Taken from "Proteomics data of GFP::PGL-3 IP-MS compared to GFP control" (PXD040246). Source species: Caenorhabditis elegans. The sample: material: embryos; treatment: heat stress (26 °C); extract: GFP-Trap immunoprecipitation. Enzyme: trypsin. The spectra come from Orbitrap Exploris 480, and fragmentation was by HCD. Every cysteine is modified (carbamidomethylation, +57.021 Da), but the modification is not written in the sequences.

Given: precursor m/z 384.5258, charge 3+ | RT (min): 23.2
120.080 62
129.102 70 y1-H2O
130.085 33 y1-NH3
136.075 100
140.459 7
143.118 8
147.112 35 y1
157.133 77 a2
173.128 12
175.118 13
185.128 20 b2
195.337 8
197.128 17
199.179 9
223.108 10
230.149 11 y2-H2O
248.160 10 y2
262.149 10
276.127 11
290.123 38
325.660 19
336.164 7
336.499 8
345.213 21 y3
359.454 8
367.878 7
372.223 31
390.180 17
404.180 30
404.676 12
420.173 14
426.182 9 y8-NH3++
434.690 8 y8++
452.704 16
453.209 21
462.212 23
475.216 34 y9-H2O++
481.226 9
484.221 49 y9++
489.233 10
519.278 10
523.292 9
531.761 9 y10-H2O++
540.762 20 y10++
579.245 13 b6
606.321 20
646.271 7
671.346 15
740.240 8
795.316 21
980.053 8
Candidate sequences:
1. AIVAGEVEPTK, carrying a calcium ion in place of two protons (+37.947 Da) at an undetermined site (prob. 90%)
Protein match: Nucleosome assembly protein 1-like 1 (nap-1, Q19007); Species: Caenorhabditis elegans; Observed mass: 1150.556 Da